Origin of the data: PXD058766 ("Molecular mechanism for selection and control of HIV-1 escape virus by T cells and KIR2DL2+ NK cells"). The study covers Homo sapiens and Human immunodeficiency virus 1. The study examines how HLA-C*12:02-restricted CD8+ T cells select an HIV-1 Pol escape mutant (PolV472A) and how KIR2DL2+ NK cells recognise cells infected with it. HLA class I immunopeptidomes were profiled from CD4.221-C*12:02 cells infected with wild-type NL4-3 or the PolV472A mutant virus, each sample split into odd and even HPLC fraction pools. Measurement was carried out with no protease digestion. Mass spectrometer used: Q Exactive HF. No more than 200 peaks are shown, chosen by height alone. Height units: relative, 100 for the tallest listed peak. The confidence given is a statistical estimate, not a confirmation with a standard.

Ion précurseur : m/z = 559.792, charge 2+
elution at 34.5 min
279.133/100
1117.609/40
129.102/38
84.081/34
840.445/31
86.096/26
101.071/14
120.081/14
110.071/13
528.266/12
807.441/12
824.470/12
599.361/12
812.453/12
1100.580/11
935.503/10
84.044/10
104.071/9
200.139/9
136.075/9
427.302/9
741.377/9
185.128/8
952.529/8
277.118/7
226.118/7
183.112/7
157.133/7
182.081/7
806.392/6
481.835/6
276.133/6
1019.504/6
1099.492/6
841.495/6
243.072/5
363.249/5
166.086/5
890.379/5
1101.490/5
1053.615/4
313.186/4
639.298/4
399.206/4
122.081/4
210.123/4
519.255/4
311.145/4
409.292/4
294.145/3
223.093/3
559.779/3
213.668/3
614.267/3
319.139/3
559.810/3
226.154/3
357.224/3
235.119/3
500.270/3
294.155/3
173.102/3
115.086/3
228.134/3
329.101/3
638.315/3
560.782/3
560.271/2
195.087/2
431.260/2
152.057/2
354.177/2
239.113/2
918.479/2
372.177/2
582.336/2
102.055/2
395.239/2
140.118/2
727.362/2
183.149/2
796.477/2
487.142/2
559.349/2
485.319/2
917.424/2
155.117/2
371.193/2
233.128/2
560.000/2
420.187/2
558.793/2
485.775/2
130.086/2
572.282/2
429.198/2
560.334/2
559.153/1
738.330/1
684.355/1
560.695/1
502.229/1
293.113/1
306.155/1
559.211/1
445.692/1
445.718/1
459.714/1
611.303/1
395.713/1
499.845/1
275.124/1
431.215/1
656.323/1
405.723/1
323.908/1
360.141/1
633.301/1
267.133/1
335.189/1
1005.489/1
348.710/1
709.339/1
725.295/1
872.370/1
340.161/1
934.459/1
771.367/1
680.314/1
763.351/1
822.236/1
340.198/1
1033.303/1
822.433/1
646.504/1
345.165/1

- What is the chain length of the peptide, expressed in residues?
  The peptide has 10 residues.

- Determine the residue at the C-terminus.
  Y, tyrosine.

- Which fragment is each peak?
  - 182.081: y1 +Y
- 279.133: y2 +P
- 572.282: y5 +HGV
- 709.339: y6 +H
- 806.392: y7 +P
- 934.459: y8 +Q
- 1005.489: y9 +A
- 185.128: b2 +IA
- 313.186: b3 +Q
- 684.355: b6 +PHH
- 741.377: b7 +G
- 371.193: b7++
- 840.445: b8 +V
- 917.424: y8-NH3
- 822.433: b8-H2O
- 157.133: a2
- 812.453: a8
- 294.155: internal HGV
- 372.177: internal PHH
- 429.198: internal PHHG
- 431.215: internal HHGV
- 528.266: internal PHHGV
- 84.044: Q-NH3 immonium
- 86.096: L/I immonium
- 101.071: Q immonium
- 110.071: H immonium
- 136.075: Y immonium

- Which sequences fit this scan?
  IAQPHHGVPY
Posterior probability: 99%

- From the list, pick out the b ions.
  b2, b3, b6, b7 and b8.

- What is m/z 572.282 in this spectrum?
  m/z 572.282 is y5: the last 5 residues (HGVPY), charge 1+.

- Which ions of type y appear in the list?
  y1, y2, y5, y6, y7, y8 and y9.